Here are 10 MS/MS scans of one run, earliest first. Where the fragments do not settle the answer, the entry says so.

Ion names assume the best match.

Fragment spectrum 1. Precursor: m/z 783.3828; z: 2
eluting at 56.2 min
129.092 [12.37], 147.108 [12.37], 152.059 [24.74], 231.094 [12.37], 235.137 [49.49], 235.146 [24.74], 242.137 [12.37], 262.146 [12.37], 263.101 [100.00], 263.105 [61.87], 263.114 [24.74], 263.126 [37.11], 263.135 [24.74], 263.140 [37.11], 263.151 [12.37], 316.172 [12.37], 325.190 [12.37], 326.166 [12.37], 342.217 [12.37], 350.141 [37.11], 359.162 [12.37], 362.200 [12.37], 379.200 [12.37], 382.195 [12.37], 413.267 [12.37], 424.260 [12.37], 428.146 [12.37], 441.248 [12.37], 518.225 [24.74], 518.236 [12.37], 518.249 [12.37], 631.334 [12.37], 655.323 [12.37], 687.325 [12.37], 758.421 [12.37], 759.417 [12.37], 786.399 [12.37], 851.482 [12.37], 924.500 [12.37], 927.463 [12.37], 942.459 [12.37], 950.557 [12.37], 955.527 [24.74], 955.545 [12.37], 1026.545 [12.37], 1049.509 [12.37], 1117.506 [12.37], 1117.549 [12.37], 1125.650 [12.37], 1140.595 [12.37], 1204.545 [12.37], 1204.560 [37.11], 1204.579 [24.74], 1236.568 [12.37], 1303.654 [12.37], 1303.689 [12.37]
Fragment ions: 235.15 -> a2, 263.11 -> y2, 263.14 -> b2, 350.14 -> y3, 362.20 -> b3, 518.23 -> y5, 759.42 -> y7, 927.46 -> y9-H2O, 1117.51 -> y11, 1204.55 -> y12, 1303.65 -> b13
Proposed sequence: YVVSGDDAKLPASPM(ox) 98%
Chemical formula: C68H108N16O24S
Cleavage: one end was not made by the enzyme

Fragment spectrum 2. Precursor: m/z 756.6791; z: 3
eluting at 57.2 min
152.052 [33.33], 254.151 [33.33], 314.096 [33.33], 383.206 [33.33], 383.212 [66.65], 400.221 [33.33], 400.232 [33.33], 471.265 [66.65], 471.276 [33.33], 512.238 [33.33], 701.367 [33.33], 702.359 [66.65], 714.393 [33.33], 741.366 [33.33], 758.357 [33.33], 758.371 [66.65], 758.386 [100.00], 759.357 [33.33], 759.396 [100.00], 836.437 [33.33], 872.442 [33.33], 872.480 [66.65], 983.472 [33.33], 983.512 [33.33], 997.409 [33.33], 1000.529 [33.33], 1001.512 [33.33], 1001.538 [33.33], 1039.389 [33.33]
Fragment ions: 383.21 -> y3-NH3, 400.22 -> b5, 400.23 -> y3, 471.27 -> y4, 701.37 -> y6, 741.37 -> y7-NH3, 758.39 -> y7, 759.40 -> y7 M+1, 983.47 -> y9-NH3
Proposed sequence: GVTAAS(ph)DEDNNIELGTEAPQR with an M+1 precursor 65% or GVT(ph)AASDEDNNIELGTEAPQR with an M+1 precursor 10% or GVTAAS(ph)DEDNN(deam)IELGTEAPQR 10% or other 15%

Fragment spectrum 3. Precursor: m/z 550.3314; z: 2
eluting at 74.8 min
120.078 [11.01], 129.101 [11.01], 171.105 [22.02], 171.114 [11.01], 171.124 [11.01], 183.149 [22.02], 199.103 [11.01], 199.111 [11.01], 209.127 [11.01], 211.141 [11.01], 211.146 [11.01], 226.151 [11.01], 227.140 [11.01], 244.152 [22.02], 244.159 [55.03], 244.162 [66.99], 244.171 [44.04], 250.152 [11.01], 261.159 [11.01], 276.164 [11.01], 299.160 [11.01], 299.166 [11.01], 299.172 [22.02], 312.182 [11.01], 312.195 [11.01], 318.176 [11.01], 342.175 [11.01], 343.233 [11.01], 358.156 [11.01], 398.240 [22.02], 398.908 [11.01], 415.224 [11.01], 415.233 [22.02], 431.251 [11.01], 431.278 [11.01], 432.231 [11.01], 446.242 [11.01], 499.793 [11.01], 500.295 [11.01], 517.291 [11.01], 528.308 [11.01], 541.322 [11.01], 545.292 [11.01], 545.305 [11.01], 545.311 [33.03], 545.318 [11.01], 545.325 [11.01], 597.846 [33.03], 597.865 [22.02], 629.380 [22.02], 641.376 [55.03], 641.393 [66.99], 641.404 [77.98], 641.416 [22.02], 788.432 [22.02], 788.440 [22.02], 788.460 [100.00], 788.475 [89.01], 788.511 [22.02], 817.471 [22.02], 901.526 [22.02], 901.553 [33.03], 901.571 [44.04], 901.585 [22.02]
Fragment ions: 120.08 -> Imm-F, 129.10 -> y1-H2O, 171.11 -> a2, 199.11 -> b2, 227.14 -> y2-NH3, 244.16 -> y2, 299.17 -> internal-GLQ, 312.20 -> b3, 343.23 -> y3, 398.24 -> internal-GLQV, 415.23 -> internal-PIFG, 446.24 -> internal-FGLQ, 541.32 -> p-H2O^2+, 641.39 -> y6, 788.46 -> y7, 901.55 -> y8
Proposed sequence: TPIFGLQVPK 98%
Chemical formula: C53H86N12O13
Cleavage: one end was not made by the enzyme

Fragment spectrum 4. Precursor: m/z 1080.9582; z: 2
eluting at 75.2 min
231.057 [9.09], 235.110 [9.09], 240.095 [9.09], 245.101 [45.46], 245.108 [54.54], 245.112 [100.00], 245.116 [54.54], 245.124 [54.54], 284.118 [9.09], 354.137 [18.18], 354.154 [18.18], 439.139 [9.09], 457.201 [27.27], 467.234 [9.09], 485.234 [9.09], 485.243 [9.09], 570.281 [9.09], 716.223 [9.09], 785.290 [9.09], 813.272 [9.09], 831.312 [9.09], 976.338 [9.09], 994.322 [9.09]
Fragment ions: 240.10 -> b2-H2O, 245.11 -> y2, 354.14 -> b3-H2O, 457.20 -> y4, 485.23 -> b4, 570.28 -> y5
Proposed sequence: EQNLIPADDSDDDYIPDPE 60% or other 40%

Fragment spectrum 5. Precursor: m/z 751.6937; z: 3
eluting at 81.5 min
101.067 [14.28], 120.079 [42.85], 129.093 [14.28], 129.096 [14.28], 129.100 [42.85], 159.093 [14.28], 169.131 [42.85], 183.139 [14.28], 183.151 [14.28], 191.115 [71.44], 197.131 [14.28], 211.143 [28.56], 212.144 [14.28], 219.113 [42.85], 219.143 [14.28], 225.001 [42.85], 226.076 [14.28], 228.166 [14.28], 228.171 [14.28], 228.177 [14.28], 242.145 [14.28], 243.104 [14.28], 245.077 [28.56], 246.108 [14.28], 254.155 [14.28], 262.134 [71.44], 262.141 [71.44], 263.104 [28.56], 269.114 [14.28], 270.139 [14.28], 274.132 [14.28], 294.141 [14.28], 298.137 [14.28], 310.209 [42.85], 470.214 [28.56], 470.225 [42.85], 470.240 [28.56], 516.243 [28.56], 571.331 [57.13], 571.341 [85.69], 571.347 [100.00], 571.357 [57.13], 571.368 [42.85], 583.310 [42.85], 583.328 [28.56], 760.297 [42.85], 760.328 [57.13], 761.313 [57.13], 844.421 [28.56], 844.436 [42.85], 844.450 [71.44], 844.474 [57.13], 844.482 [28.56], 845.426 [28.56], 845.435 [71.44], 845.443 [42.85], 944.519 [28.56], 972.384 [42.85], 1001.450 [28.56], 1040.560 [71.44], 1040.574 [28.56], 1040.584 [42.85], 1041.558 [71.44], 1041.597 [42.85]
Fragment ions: 120.08 -> Imm-F, 219.11 -> b2, 262.14 -> y2, 470.23 -> internal-PVGTD, 516.24 -> b5-H3PO4, 571.35 -> y5, 844.44 -> y8, 1040.56 -> y10, 1041.56 -> y10 M+1
Proposed sequence: AFDS(ph)LDEIQNPVGTDPLVKD 90%
Chemical formula: C95H150N23O38P
Cleavage: one end was not made by the enzyme

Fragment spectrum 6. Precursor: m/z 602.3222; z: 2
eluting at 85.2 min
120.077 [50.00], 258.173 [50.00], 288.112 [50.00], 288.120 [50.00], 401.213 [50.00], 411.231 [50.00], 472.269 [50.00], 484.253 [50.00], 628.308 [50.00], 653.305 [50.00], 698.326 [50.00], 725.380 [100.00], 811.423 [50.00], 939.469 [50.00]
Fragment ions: 288.12 -> internal-TGE, 411.23 -> b4, 698.33 -> b7, 811.42 -> b8, 939.47 -> b10
Proposed sequence: VDPVTGEIAGVF 65% or other 35%

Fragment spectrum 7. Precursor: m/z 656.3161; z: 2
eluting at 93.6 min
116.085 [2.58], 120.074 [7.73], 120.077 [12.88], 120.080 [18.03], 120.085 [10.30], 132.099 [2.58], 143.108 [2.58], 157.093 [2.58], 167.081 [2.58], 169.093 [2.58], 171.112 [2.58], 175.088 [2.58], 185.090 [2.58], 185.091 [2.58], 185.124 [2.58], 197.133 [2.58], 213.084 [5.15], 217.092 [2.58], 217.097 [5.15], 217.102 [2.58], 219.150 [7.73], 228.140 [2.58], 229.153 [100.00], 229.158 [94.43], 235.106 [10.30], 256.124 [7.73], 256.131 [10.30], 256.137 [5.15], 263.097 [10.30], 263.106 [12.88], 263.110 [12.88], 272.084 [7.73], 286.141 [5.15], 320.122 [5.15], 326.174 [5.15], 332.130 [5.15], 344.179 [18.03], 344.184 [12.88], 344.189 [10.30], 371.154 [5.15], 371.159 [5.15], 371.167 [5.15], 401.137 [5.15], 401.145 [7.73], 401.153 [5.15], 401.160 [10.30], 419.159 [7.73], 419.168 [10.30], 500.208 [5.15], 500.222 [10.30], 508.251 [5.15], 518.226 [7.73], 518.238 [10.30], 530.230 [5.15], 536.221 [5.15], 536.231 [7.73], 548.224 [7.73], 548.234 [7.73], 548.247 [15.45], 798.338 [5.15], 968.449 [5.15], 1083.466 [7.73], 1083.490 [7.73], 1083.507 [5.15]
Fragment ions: 120.08 -> Imm-F, 229.15 -> y2, 235.11 -> a2, 263.11 -> b2, 286.14 -> internal-DGL, 326.17 -> y3-H2O, 332.13 -> b3-H2O, 344.18 -> y3, 419.16 -> b4-H2O, 518.23 -> b5-H2O, 536.23 -> b5, 798.34 -> b7, 968.45 -> b9, 1083.47 -> b10
Proposed sequence: FDSSVFDGLDPL 80% or other 20%

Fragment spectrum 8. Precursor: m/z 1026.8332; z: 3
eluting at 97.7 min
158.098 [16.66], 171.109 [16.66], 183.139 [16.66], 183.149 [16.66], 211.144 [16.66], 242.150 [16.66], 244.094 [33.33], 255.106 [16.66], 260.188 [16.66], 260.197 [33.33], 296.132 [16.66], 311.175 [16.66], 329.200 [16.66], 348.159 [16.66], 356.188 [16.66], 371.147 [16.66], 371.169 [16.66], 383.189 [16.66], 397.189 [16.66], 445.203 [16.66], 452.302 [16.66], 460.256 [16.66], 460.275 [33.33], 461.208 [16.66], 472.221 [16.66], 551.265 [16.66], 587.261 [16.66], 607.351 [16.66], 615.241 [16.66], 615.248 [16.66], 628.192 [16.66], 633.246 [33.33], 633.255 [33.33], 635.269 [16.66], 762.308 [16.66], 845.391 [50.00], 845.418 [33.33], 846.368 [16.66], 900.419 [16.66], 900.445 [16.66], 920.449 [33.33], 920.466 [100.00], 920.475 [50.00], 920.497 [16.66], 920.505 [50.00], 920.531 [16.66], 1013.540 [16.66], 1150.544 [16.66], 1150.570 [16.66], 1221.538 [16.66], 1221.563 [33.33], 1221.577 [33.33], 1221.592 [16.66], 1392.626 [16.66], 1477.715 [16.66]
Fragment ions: 242.15 -> internal-GLA, 244.09 -> b3, 260.20 -> y2, 348.16 -> internal-FAE, 460.28 -> y4, 607.35 -> y5, 633.26 -> internal-PGESFD, 845.39 -> b8, 920.48 -> y8, 1150.54 -> y10, 1221.56 -> y11
Proposed sequence: GEGLDPLYPGESFDPLGLADDPDTFAELK 90%
Chemical formula: C139H204N30O49
Cleavage: one end was not made by the enzyme

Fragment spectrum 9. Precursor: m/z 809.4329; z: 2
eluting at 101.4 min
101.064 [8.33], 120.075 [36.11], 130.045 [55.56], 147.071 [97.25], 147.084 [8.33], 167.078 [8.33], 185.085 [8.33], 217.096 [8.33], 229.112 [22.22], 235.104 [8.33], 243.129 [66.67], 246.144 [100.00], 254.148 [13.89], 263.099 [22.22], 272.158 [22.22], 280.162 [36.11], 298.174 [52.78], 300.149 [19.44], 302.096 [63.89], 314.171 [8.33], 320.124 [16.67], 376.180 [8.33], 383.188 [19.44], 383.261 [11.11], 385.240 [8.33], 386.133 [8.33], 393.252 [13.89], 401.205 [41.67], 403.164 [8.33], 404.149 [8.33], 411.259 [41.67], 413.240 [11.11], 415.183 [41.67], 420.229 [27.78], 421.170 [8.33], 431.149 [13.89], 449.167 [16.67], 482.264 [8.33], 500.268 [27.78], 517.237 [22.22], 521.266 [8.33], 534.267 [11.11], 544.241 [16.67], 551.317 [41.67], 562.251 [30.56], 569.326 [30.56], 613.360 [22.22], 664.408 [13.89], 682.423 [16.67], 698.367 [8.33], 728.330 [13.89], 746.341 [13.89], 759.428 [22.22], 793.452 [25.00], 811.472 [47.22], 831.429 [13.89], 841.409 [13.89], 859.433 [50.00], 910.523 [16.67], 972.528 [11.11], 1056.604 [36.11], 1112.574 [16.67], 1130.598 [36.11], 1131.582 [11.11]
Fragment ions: 235.10 -> a2, 246.14 -> y2, 254.15 -> internal-LSA-H2O, 263.10 -> b2, 272.16 -> internal-LSA, 298.17 -> internal-LPS, 302.10 -> internal-DGE, 314.17 -> internal-ALE, 320.12 -> b3, 401.21 -> internal-SALE, 411.26 -> internal-LPSI, 413.24 -> internal-ALEV, 415.18 -> internal-DGEL, 421.17 -> a4, 431.15 -> b4-H2O, 449.17 -> b4, 544.24 -> b5-H2O, 562.25 -> b5, 569.33 -> internal-PSILSA, 728.33 -> b7-H2O, 746.34 -> b7, 759.43 -> y7, 831.43 -> a8, 841.41 -> b8-H2O, 859.43 -> b8, 1056.60 -> y10, 1112.57 -> b11-H2O
Proposed sequence: FDGELPSILSALEVQ 99%
Chemical formula: C73H116N16O25
Cleavage: one end was not made by the enzyme

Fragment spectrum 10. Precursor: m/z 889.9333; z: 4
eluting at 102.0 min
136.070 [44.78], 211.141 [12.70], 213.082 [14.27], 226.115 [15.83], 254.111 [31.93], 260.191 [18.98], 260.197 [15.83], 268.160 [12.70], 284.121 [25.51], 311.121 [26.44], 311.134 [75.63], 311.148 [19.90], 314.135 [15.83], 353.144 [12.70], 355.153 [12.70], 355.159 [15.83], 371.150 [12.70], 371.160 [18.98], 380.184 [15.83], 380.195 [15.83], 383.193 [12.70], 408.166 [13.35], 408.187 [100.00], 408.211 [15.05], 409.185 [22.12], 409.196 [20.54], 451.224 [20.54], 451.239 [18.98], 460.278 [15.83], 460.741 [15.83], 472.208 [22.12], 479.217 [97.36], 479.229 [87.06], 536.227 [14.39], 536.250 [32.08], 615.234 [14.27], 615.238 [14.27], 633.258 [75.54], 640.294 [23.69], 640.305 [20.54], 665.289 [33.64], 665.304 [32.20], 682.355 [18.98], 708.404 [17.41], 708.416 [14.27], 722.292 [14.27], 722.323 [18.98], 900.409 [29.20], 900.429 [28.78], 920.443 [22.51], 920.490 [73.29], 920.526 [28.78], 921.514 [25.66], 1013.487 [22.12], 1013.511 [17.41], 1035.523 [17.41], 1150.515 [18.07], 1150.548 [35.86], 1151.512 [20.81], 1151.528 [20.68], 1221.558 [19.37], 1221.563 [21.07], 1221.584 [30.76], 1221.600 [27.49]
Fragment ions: 226.12 -> a3, 254.11 -> b3, 260.20 -> y2, 311.13 -> b4, 314.14 -> internal-PDT, 355.16 -> internal-PAGE, 380.20 -> a5, 383.19 -> internal-GLDP, 408.19 -> b5, 460.28 -> y4, 460.74 -> y8^2+, 479.23 -> b6, 536.25 -> b7, 633.26 -> internal-PGESFD, 665.29 -> b8, 708.40 -> y6, 722.32 -> b9, 920.49 -> y8, 1150.52 -> y10, 1151.51 -> y10 M+1, 1151.53 -> y10 M+1, 1221.56 -> y11
Proposed sequence: VN(-nh3)GGPAGEGLDPLYPGESFDPLGLADDPDTFAELK 35% or other 65%

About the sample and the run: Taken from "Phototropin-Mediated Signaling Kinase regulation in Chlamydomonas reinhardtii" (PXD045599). The sample analysed here came from Chlamydomonas reinhardtii. The proteins had been digested by trypsin. What were the spectra measured on? TripleTOF 5600.